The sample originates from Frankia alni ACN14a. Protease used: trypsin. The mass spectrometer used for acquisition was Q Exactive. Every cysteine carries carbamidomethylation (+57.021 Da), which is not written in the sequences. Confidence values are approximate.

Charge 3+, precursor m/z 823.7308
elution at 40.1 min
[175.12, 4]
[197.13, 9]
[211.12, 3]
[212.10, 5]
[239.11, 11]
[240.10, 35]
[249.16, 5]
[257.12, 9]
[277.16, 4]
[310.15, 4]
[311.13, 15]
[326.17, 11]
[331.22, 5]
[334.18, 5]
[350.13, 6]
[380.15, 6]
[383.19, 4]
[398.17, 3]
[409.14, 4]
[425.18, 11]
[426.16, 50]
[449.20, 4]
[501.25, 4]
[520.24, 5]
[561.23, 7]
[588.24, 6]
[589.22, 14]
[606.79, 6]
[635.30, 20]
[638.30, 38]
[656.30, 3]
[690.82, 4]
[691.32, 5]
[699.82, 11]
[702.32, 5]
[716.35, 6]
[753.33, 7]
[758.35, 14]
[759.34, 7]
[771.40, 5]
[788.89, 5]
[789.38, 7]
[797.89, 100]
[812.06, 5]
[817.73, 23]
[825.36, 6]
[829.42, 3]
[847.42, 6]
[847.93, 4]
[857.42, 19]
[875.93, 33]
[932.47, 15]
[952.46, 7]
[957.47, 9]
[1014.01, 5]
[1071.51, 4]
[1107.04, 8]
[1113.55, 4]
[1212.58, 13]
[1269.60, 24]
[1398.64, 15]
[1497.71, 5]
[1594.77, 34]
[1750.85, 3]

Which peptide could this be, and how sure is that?
QQADYIGVPVEGPYKADHYRY [confident]

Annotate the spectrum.
197.13 is int(VP) | 239.11 is b2-H2O | 240.10 is b2-NH3 | 249.16 is int(YI-CO) | 257.12 is b2 | 277.16 is int(YI) | 310.15 is b3-H2O | 311.13 is b3-NH3 | 326.17 is int(PVE) | 334.18 is int(YIG) | 350.13 is int(ADY) | 383.19 is int(PVEG) | 425.18 is b4-H2O | 426.16 is b4-NH3 | 449.20 is int(DYIG) | 501.25 is y3 | 588.24 is b5-H2O | 589.22 is b5-NH3 | 606.79 is y9++ | 635.30 is y10++ | 638.30 is y4 | 690.82 is y11-H2O++ | 691.32 is y11-NH3++ | 699.82 is y11++ | 702.32 is b6-NH3 | 753.33 is y5 | 758.35 is b7-H2O | 788.89 is y13-H2O++ | 789.38 is y13-NH3++ | 797.89 is y13++ | 817.73 is p-H2O+++ | 847.42 is y14++ | 857.42 is b8-H2O | 875.93 is y15++ | 932.47 is y16++ | 952.46 is y7 | 1014.01 is y17++ | 1071.51 is y18++ | 1107.04 is y19++ | 1212.58 is y9 | 1269.60 is y10 | 1398.64 is y11 | 1497.71 is y12 | 1594.77 is y13 | 1750.85 is y15

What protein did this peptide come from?
Adenosylhomocysteinase (ahcY, Q0RAY6), residues 447 to 467.